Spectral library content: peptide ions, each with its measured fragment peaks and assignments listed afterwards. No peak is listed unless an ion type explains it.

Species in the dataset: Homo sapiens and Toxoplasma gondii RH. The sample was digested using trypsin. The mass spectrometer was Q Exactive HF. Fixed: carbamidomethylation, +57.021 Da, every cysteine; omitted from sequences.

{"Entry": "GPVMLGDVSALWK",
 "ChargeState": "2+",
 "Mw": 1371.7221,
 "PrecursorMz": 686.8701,
 "mzs": [1119.588, 988.548, 875.464, 818.447, 604.349, 517.313, 446.277, 333.193, 254.150, 226.155, 155.082, 127.087],
 "intensities": [64, 78, 100, 7, 14, 8, 12, 18, 19, 7, 15, 6],
 "annotation": ["y10", "y9", "y8", "y7", "y5", "y4", "y3", "y2", "b3", "a3", "b2", "a2"]}
Assignment confidence: 0.99

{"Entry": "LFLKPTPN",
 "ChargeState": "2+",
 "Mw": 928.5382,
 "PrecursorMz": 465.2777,
 "mzs": [816.458, 669.394, 652.366, 556.309, 428.214, 411.188, 410.202, 400.223, 331.161, 327.205, 261.160, 233.165, 230.114, 213.087, 120.081],
 "intensities": [47, 75, 14, 64, 80, 9, 23, 5, 9, 7, 19, 51, 100, 6, 45],
 "annotation": ["y7", "y6", "y6-NH3", "y5", "y4", "y4-NH3", "y4-H2O", "y7-NH3++", "y3", "int. KPT", "b2", "a2", "y2", "y2-NH3", "immonium F"]}
Assignment confidence: 0.99